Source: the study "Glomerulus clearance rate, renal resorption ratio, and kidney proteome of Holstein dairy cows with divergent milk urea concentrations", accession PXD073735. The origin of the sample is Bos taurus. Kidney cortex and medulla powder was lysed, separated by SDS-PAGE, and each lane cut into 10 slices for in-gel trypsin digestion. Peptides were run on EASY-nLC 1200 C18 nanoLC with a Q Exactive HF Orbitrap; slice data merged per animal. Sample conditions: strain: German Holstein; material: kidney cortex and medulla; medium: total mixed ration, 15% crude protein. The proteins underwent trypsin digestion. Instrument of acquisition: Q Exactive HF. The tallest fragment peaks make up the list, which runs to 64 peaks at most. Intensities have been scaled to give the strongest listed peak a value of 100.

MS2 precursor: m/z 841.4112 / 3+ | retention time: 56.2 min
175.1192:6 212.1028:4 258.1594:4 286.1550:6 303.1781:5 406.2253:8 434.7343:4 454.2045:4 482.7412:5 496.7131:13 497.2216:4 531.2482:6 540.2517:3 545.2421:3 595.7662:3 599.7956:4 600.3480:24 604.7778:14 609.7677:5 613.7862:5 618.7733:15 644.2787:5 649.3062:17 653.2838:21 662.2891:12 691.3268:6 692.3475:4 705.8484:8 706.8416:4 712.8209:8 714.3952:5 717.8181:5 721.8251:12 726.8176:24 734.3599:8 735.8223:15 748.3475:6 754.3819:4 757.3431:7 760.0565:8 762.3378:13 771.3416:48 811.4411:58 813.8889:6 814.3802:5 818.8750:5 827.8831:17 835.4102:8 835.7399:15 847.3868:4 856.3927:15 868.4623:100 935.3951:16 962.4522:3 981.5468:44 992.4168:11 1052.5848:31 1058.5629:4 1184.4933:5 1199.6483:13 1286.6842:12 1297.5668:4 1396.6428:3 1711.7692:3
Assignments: [(175.12, "y1"), (303.18, "y2"), (600.35, "y5"), (714.40, "y6"), (811.44, "y7"), (406.23, "y7(2+)"), (868.46, "y8"), (434.73, "y8(2+)"), (981.55, "y9"), (1052.58, "y10"), (1199.65, "y11"), (1286.68, "y12"), (760.06, "y22(3+)"), (935.40, "b9"), (992.42, "b10"), (496.71, "b10(2+)"), (545.24, "b11(2+)"), (618.77, "b12(2+)"), (662.29, "b13(2+)"), (735.82, "b14(2+)"), (771.34, "b15(2+)"), (827.88, "b16(2+)"), (1711.77, "b17"), (856.39, "b17(2+)"), (609.77, "b12-H2O(2+)"), (653.28, "b13-H2O(2+)"), (726.82, "b14-H2O(2+)"), (762.34, "b15-H2O(2+)"), (818.88, "b16-H2O(2+)"), (847.39, "b17-H2O(2+)"), (835.41, "precursor-H2O(3+)"), (835.74, "precursor-NH3(3+)"), (212.10, "internal PN")]
Putative IDs:
1. EDPDRAGGHGPFSFALGPNPTVQR (99%)
Mods: none | Chemical formula: C110H164N34O35 | Theoretical neutral mass: 2521.2098 Da | Mass error: +0.8 ppm | Explained intensity: 76% | Cleavages seen: 14 of 23 | Taxon: Bos taurus | Order not shown by the fragments: E1-D2, P3-H9, P20-V22